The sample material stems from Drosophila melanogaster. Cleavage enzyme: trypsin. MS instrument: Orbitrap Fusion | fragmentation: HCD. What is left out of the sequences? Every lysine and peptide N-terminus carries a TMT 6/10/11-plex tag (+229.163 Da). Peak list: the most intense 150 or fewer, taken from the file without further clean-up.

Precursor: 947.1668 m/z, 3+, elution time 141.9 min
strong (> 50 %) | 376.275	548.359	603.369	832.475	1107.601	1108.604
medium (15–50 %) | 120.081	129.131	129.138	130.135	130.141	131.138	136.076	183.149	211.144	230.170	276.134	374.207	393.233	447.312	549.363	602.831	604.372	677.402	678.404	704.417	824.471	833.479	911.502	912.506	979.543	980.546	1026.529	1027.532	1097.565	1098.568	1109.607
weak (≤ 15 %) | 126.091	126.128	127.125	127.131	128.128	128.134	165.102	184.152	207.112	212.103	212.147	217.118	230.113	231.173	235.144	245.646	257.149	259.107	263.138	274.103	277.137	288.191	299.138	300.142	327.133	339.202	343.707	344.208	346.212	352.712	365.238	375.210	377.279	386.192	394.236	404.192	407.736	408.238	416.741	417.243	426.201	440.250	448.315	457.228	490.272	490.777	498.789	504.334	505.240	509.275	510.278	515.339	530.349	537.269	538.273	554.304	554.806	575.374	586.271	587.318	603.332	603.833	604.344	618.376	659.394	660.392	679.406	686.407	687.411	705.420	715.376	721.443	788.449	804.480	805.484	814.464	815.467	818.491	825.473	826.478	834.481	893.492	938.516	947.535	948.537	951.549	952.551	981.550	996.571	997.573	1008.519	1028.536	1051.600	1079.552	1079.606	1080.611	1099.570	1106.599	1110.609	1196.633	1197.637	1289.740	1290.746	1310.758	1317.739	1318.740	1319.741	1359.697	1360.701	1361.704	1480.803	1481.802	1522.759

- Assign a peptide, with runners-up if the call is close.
    YPITQFQPLYYVADSFETAK (99%)

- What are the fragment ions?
  y1: 376.275
y2: 447.312
y3: 548.359
y4: 677.402
y4^2: 339.202
y5: 824.471
y6: 911.502
y7: 1026.529
y8: 1097.565
y9: 1196.633
y10: 1359.697
y11: 1522.759
b1: 393.233
b3: 603.369
b4: 704.417
b5: 832.475
b6: 979.543
b7: 1107.601
b9: 1317.739
b10: 1480.803
y3-H2O: 530.349
y4-H2O: 659.394
y6-H2O: 893.492
y7-H2O: 1008.519
y8-H2O: 1079.552
b4-H2O: 686.407
b5-H2O: 814.464
a1: 365.238
a3: 575.374
a5: 804.480
a6: 951.549
a7: 1079.606
a9: 1289.740
int. PI-CO: 183.149
int. PI: 211.144
int. TQ-H2O: 212.103
int. TQ: 230.113
int. YV-CO: 235.144
int. YV: 263.138
int. ADS: 274.103
int. QF: 276.134
int. YY-CO: 299.138
int. YY: 327.133
int. PLY: 374.207
int. QFQ: 404.192
int. YYV: 426.201
int. PITQ: 440.250
int. TQFQ: 505.240
int. PLYY: 537.269
int. PITQF: 587.318
int. PITQFQ: 715.376
imm F: 120.081
imm Y: 136.076
intact tag: 230.170
tag reporter: 126.128
tag reporter: 127.125
tag reporter: 127.131
tag reporter: 128.128
tag reporter: 128.134
tag reporter: 129.131
tag reporter: 129.138
tag reporter: 130.135
tag reporter: 130.141
tag reporter: 131.138
int. PI-CO iso1: 184.152
int. PI iso1: 212.147
intact tag iso1: 231.173
int. QF iso1: 277.137
int. YY-CO iso1: 300.142
int. PLY iso1: 375.210
y1 iso1: 377.279
b1 iso1: 394.236
y2 iso1: 448.315
int. PLYY iso1: 538.273
y3 iso1: 549.363
b3 iso1: 604.372
y4-H2O iso1: 660.392
y4 iso1: 678.404
y4 iso2: 679.406
b4-H2O iso1: 687.411
b4 iso1: 705.420
a5 iso1: 805.484
b5-H2O iso1: 815.467
y5 iso1: 825.473
y5 iso2: 826.478
b5 iso1: 833.479
b5 iso2: 834.481
y6 iso1: 912.506
a6 iso1: 952.551
b6 iso1: 980.546
b6 iso2: 981.550
y7 iso1: 1027.532
y7 iso2: 1028.536
a7 iso1: 1080.611
y8 iso1: 1098.568
y8 iso2: 1099.570
b7 iso1: 1108.604
b7 iso2: 1109.607
b7 iso3: 1110.609
y9 iso1: 1197.637
a9 iso1: 1290.746
b9 iso1: 1318.740
b9 iso2: 1319.741
y10 iso1: 1360.701
y10 iso2: 1361.704
b10 iso1: 1481.802

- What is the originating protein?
  Protein henna (Hn, P17276), residues 376 to 395 (other genes whose proteins hold it: 1).

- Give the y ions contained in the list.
  y1, y2, y3, y4, y5, y6, y7, y8, y9, y10 and y11.

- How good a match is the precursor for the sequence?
  Compared with the calculated m/z (947.1701), the error amounts to -3.5 ppm.

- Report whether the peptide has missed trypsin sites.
  Missed cleavages: none.